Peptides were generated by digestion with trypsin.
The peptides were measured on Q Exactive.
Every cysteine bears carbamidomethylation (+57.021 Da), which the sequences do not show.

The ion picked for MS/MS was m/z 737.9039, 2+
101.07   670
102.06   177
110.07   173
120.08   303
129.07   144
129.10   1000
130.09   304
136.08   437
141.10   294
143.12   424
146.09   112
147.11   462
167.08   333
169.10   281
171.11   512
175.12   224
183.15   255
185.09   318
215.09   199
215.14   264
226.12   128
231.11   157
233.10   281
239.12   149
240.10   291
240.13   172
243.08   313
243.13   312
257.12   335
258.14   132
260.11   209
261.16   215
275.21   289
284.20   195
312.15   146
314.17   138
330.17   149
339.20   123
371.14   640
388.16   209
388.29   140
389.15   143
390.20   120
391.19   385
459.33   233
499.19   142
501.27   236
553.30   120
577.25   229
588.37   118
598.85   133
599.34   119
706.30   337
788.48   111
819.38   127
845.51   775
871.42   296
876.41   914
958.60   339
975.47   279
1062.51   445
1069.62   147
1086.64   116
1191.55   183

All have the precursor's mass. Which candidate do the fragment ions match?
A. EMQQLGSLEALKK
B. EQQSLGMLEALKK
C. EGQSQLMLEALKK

EMQQLGSLEALKK, candidate A. Matched b and y ions stand at 10 for A, 5 for B and 5 for C.

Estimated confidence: 99%
Fragment matches:
- immonium Q, 101.07
- a1+, 102.06
- y1-H2O+, 129.10
- y1-NH3+, 130.09
- y1+, 147.11
- a2+, 233.10
- int. LGS-H2O, 240.13
- b2-H2O+, 243.08
- int. LGS, 258.14
- y2+, 275.21
- int. SLE-H2O, 312.15
- int. LEA, 314.17
- int. SLE, 330.17
- b3-H2O+, 371.14
- int. MQQ, 388.16
- y3+, 388.29
- b3+, 389.15
- y4+, 459.33
- b4-H2O+, 499.19
- y5+, 588.37
- y11-H2O++, 598.85
- y11-NH3++, 599.34
- y7+, 788.48
- y8+, 845.51
- y9+, 958.60
- y10-NH3+, 1069.62
- y10+, 1086.64